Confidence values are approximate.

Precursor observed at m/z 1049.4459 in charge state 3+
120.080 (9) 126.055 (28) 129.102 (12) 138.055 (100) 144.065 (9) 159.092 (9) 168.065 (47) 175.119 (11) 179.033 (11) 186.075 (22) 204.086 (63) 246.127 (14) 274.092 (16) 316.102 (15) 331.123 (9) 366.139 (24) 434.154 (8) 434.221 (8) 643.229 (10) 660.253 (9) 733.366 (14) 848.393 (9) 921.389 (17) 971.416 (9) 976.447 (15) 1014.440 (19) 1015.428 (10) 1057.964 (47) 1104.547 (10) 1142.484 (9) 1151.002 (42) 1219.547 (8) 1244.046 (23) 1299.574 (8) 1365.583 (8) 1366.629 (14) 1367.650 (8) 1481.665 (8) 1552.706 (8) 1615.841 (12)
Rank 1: SDQSNQWWSSVC[Carbamidomethyl]EADFDKQDAEVVC[Carbamidomethyl]R, probability 0.99
PTMs: carbamidomethylation on C12 and carbamidomethylation on C25
Explained intensity: 42%
Backbone bonds with an ion: 15 of 25
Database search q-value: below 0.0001
Protein match: SRCR domain-containing protein (A0A8C4DVX8)
Protein's organism: Dicentrarchus labrax
Order taken from the database: S1-Q3, S4-Q6, S10-V11, C12-E13, F16-D17, A21-V23, V24-C25
Peak annotations: y1 (175.119), y3 (434.221), y6 (733.366), y7 (848.393), y8 (976.447), y9 (1104.547), y11 (1366.629), y12 (1481.665), y13 (1552.706), y15(2+) (921.389), y17(2+) (1014.440), y18(2+) (1057.964), y19(2+) (1151.002), y20(2+) (1244.046), b3 (331.123), b6 (660.253), y19-NH3(2+) (1142.484), y21-NH3(2+) (1299.574), b6-NH3 (643.229), Imm-F (120.080), Imm-W (159.092)

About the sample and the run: This sample is of Dicentrarchus labrax origin. Proteins were cut into peptides with trypsin. The instrument in this experiment was Orbitrap Exploris 480.